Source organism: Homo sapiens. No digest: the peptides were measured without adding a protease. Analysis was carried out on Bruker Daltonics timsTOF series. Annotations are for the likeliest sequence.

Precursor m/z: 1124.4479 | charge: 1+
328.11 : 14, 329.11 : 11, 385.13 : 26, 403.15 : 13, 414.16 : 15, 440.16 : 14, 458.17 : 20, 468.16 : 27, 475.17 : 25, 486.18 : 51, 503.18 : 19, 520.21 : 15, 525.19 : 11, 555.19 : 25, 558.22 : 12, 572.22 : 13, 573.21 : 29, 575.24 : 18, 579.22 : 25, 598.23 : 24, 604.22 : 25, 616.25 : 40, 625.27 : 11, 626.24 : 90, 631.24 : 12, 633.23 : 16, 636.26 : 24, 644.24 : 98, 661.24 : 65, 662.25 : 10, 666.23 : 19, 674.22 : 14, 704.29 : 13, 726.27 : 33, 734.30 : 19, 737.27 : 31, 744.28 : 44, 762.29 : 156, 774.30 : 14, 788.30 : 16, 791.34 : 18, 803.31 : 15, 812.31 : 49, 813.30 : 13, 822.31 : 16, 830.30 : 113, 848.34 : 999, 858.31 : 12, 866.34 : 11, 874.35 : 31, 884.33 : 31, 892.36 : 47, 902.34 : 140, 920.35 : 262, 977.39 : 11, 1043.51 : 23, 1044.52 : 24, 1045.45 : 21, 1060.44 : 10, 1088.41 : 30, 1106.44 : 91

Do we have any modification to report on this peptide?
No, nothing to report.

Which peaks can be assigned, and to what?
internal PDD: 328.11
internal PDDG: 385.13
internal PDDGT: 486.18
internal PDDGTS: 573.21
b5: 604.22
y6: 636.26
b6: 661.24
a7: 734.30
b7-H2O: 744.28
b7: 762.29
y8: 848.34
a9: 892.36
b9-H2O: 902.34
b9: 920.35
p-H2O: 1106.44

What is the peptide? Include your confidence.
FEPDDGTSAW - 99%

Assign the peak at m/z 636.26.
The annotation at m/z 636.26 is y6, which stands for the last 6 residues (DGTSAW), charge 1+.

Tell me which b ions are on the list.
b5, b6, b7 and b9.